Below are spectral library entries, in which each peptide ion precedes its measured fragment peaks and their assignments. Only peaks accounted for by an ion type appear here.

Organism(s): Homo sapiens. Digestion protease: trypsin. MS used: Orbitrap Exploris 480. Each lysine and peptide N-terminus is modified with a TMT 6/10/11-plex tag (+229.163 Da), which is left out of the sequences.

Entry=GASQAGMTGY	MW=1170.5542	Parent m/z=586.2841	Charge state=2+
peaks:
136.076 (int. 36) (immonium Y)
159.076 (int. 10) (internal-AS)
182.081 (int. 33) (y1)
215.085 (int. 3) (internal-MT-H2O)
230.170 (int. 41) (intact tag)
233.095 (int. 4) (internal-MT)
239.102 (int. 18) (y2)
257.124 (int. 4) (internal-QAG)
272.106 (int. 4) (internal-GMT-H2O)
287.191 (int. 7) (b1)
290.117 (int. 3) (internal-GMT)
330.233 (int. 8) (a2)
358.228 (int. 17) (b2)
417.266 (int. 7) (a3)
427.250 (int. 8) (b3-H2O)
445.260 (int. 26) (b3)
545.324 (int. 27) (a4)
555.307 (int. 17) (b4-H2O)
573.319 (int. 78) (b4)
616.361 (int. 18) (a5)
644.356 (int. 53) (b5)
673.383 (int. 11) (a6)
684.352 (int. 7) (b6-NH3)
701.377 (int. 100) (b6)
804.423 (int. 12) (a7)
832.418 (int. 7) (b7)
//
Estimated confidence: firm

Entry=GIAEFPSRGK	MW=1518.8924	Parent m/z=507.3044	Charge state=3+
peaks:
120.081 (int. 64) (immonium F)
230.170 (int. 83) (intact tag)
287.191 (int. 21) (b1)
372.280 (int. 20) (a2)
376.275 (int. 12) (y1)
387.245 (int. 8) (y5++)
400.275 (int. 32) (b2)
433.296 (int. 34) (y2)
443.316 (int. 6) (a3)
471.312 (int. 51) (b3)
572.362 (int. 36) (a4)
600.354 (int. 100) (b4)
659.403 (int. 38) (y4-NH3)
719.428 (int. 21) (a5)
747.423 (int. 35) (b5)
756.456 (int. 56) (y5-NH3)
773.483 (int. 8) (y5)
903.521 (int. 8) (y6-NH3)
920.549 (int. 35) (y6)
1120.628 (int. 20) (y8)
1233.711 (int. 7) (y9)
//
Estimated confidence: firm